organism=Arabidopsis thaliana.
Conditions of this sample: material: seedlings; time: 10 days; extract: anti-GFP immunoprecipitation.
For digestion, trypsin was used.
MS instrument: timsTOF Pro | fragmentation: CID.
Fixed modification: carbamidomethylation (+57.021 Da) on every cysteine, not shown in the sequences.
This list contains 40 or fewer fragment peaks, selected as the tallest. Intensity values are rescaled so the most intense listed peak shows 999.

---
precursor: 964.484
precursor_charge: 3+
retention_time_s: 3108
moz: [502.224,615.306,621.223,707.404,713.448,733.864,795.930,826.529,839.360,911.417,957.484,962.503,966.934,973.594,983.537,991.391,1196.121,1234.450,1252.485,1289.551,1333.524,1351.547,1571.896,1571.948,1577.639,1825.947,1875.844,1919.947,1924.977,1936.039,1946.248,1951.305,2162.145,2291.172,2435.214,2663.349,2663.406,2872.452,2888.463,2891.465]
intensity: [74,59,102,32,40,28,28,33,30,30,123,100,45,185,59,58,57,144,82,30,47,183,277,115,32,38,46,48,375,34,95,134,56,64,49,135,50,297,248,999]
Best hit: EVGSEVEGEEGEEKEVLLELLHPGQR
Assignment confidence: possible
Observed mass: 2890.430 Da
Ion assignments: 707.404 y(6) | 2162.145 y(19) | 2291.172 y(20) | 2663.349 y(24) | 502.224 b(5) | 2435.214 b(22) | 2891.465 parent